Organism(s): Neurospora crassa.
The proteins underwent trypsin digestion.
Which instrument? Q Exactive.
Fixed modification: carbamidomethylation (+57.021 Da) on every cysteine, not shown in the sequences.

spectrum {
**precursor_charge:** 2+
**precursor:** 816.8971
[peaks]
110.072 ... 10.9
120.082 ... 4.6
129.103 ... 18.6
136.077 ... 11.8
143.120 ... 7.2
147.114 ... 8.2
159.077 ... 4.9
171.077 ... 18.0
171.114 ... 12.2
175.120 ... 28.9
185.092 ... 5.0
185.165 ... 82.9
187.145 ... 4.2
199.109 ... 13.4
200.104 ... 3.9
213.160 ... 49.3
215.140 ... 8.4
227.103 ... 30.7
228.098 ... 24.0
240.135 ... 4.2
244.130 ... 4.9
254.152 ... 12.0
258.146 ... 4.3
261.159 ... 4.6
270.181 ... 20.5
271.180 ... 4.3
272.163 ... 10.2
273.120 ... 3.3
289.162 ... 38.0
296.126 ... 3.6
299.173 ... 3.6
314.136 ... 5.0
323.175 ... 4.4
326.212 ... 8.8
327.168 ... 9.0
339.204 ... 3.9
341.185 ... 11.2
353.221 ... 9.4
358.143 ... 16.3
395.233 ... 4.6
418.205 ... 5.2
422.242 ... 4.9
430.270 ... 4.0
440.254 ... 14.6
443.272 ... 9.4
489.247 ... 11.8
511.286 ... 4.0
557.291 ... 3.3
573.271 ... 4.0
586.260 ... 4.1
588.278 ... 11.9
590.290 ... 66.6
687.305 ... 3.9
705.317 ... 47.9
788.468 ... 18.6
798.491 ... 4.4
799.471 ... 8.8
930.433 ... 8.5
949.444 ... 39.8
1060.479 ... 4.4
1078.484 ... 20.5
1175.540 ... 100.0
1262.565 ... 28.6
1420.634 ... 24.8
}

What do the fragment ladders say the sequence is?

Taking the precursor at m/z 816.8971 with its charge of 2+, we get a neutral mass of 1631.780 Da.

y-ion ladder, read starting at the C-terminus, from H2O plus a proton (19.018):
y1 175.120: +156.102 = R
y2 289.162: +114.042 = N
y3 418.205: +129.043 = E
y4 489.247: +71.042 = A
y5 590.290: +101.043 = T
y6 705.317: +115.027 = D
y8 949.444: +244.127 = perhaps F + P, or L/I + M (order unknown)
y9 1078.484: +129.040 = E
y10 1175.540: +97.056 = P
y11 1262.565: +87.025 = S
y13 1420.634: +158.069 = perhaps A + S, or G + T (order unknown)
Final y -> MH+: 212.15 = perhaps L/I + V (order unknown)

The b-ion series, read from the N-terminus, with a start of 1.007 (one proton):
b2 213.160: +212.153 = perhaps L/I + V (order unknown)
b3 270.181: +57.021 = G

Given the precursor mass, the b ion at 270.181 and the y ion at 1262.565 break bonds that are 101.05 apart: T

From these steps alone: [gap 212.153]GTSPE[gap 244.127]DTAENR.

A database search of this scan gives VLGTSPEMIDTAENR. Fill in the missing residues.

The gap of 212.153 is VL, calculated 212.152.
The gap of 244.127 is MI, calculated 244.125.
Whole peptide: calculated 1631.782 Da, measured 1631.780.

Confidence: high
Peak identities: 1175.540 is y10, 185.165 is a2, 590.290 is y5, 213.160 is b2, 705.317 is y6, 949.444 is y8, 289.162 is y2, 227.103 is PE internal, 175.120 is y1, 1262.565 is y11, 1420.634 is y13, 270.181 is b3, 1078.484 is y9, 358.143 is PEM internal, 440.254 is b5-H2O, 199.109 is PE-CO internal, 171.114 is LG internal, 254.152 is LGT-H2O internal, 588.278 is y10^2, 489.247 is y4, 272.163 is LGT internal, 353.221 is b4-H2O, 418.205 is y3, 185.092 is SP internal, 314.136 is SPE internal, 159.077 is GT internal, 1060.479 is y9-H2O, 573.271 is y5-NH3, 687.305 is y6-H2O, 296.126 is SPE-H2O internal